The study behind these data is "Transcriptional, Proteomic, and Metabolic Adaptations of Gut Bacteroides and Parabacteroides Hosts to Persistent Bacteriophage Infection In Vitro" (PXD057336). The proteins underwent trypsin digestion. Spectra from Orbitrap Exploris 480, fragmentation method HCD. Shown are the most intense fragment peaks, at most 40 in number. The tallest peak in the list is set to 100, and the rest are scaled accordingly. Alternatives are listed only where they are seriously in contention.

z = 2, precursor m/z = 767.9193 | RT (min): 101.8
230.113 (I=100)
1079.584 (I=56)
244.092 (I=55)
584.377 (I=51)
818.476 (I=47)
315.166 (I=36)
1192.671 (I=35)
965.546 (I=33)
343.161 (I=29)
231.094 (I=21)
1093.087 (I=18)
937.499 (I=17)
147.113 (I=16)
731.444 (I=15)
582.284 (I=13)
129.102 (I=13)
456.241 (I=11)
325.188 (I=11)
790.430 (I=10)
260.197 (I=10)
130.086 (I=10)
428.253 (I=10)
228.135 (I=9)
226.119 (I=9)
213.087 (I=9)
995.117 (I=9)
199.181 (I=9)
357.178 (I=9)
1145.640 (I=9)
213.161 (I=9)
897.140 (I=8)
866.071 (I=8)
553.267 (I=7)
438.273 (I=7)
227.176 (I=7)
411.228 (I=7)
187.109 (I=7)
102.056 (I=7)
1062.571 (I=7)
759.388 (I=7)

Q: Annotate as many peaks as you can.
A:
y1+ +K 147.113
y2+ +I 260.197
y5+ +PQV 584.377
y6+ +F 731.444
y7+ +S 818.476
y8+ +F 965.546
y9+ +N 1079.584
y10+ +L 1192.671
b3+ +AGD 244.092
b4+ +V 343.161
b5+ +L 456.241
y1-H2O+ 129.102
y1-NH3+ 130.086
b6-NH3+ 553.267
a4+ 315.166
a5+ 428.253
int VL 213.161
int PQ 226.119
int LN 228.135
int PQV 325.188
int PQVI 438.273

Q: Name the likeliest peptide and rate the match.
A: AGDVLNFSFPQVIK [almost certain]

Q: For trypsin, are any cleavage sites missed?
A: Zero.

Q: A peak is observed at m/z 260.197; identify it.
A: Peak at m/z 260.197, assigned y2+: the last 2 residues (IK), charge 1+.

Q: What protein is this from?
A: DUF4960 domain-containing protein (HMPREF2531_00439, A0A139LU31, Bacteroides intestinalis), residues 102 to 115 (other genes whose proteins hold it: 2).

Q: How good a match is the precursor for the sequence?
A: The calculated m/z comes out at 767.9168, for an error of +3.2 ppm.